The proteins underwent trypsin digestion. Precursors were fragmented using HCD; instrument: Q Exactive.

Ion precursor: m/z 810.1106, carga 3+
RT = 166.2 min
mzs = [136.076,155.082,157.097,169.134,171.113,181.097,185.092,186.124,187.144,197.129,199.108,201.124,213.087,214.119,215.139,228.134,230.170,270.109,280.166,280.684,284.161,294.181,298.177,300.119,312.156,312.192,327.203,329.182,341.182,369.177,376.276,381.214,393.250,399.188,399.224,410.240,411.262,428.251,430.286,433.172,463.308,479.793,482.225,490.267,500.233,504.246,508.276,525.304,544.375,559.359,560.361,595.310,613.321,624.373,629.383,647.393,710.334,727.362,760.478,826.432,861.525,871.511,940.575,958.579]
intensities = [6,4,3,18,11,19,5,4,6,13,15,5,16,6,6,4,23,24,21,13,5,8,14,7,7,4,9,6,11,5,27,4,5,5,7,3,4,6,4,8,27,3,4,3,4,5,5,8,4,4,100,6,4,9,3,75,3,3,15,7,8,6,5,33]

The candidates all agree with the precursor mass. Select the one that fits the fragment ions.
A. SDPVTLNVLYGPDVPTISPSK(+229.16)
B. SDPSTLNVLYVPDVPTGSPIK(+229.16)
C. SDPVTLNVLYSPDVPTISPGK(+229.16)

A - SDPVTLNVLYGPDVPTISPSK(+229.16). Ion matches (b and y): 15 for A, 2 for B and 7 for C.

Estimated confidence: 99%
Fragment annotation:
560.36	y3+
647.39	y4+
958.58	y7+
463.31	y2+
376.28	y1+
270.11	int(GPD)
230.17	intact tag
280.17	int(PVT-H2O)
181.10	int(PT-H2O)
169.13	int(PV-CO)
213.09	int(DP)
760.48	y5+
199.11	int(PT)
298.18	int(PVT)
197.13	int(PV)
280.68	y3++
171.11	int(PT-CO)
624.37	int(PVTLNV)
327.20	int(LNV)
294.18	int(PTI-H2O)
861.53	y6+
433.17	int(YGPD)
525.30	int(PVTLN)
826.43	b8+
300.12	b3+
312.16	int(DPV)
399.22	int(PTIS)
187.14	int(TL-CO)
214.12	int(NV)
329.18	int(TLN)
428.25	int(VTLN)
215.14	int(TL)
595.31	b6-H2O+
136.08	immonium Y
940.58	y7-H2O+
369.18	int(GPDV)
399.19	b4+
201.12	int(VT)
185.09	int(SP)
482.23	b5-H2O+
186.12	int(NV-CO)
411.26	int(PVTL)
228.13	int(LN)
155.08	int(GP)
500.23	b5+
613.32	b6+
312.19	int(PTI)
727.36	b7+
479.79	y7++
157.10	int(SP-CO)
710.33	b7-NH3+
490.27	int(NVLY)
629.38	y4-H2O+